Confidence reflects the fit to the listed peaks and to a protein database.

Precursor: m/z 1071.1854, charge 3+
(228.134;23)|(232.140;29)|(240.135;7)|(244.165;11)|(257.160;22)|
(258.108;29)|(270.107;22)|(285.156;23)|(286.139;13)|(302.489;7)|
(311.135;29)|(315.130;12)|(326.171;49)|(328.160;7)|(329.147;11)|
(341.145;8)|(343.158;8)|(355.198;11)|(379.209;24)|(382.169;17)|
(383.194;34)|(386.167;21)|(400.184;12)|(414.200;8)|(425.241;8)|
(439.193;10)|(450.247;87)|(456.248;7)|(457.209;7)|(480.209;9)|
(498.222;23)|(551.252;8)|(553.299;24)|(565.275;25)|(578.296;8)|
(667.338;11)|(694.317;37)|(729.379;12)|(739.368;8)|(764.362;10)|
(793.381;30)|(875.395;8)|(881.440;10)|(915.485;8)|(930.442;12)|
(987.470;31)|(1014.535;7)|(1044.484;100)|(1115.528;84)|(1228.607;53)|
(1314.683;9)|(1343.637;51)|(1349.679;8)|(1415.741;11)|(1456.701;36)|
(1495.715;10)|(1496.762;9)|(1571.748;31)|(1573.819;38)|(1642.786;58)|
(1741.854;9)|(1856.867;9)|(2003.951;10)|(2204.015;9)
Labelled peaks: y2 +GR (232.14); y3 +F (379.21); y4 +A (450.25); y5 +D (565.28); y6 +E (694.32); y7 +V (793.38); y8 +H (930.44); y9 +G (987.47); y10 +G (1044.48); y11 +A (1115.53); y12 +L (1228.61); y13 +D (1343.64); y14 +L (1456.70); y15 +D (1571.75); y16 +A (1642.79); y17 +V (1741.85); y18 +D (1856.87); y19 +F (2003.95); b4 (285.16); b5 +D (400.18); b6 +G (457.21); b8 +PL (667.34); b10 +DV (881.44); b5-H2O (382.17); b6-H2O (439.19); b9-H2O (764.36); a4 (257.16); int(AAD) (258.11); int(DGP) (270.11); int(DVA) (286.14); int(AADG) (315.13); int(PLD) (326.17); int(QAQ) (328.16); int(AAAD) (329.15); int(ADGP) (341.15); int(DGPL) (383.19); int(DVQA) (414.20); int(PLDV) (425.24); int(PLDVQ) (553.30)
Peptide candidates:
* AAAADGPLDVQAQFDVADLDLAGGHVEDAFGR	99%
Mods: none; Precursor mass error: +3.9 ppm; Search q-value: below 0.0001; Neutral mass: 3210.534 Da
Likely co-fragmented peptide: AVGIDLGTTNSVVSVLEGGEPK, 2+, precursor 1071.56. Ions: b3 (228.13); y2 (244.17); b5 (456.25); y7 (729.38); y9 (915.49); y14 (1415.74); y16 (1573.82)

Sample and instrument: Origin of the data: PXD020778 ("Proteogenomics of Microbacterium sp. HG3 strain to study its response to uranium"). The sample analysed here came from Microbacterium sp. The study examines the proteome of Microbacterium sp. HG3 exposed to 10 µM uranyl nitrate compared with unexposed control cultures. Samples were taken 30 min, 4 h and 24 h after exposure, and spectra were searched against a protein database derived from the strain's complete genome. Peptides were produced with trypsin as the protease. Mass spectrometer: Q Exactive HF.